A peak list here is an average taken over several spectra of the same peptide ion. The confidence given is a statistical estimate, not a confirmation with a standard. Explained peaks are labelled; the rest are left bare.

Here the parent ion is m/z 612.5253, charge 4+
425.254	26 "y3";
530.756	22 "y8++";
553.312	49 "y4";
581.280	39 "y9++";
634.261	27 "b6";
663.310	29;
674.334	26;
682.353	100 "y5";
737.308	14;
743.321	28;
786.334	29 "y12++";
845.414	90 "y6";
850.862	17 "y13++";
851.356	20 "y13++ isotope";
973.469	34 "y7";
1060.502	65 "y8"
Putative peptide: NSGHHTIESC[Carbamidomethyl]YTSQYEQHIR - 99%
PTMs: carbamidomethylation on C10
Molecular formula: C102H151N33O36S
Share of listed intensity explained: 84%

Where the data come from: The biological source of the sample is Zea mays. Fragment ions were generated by CID.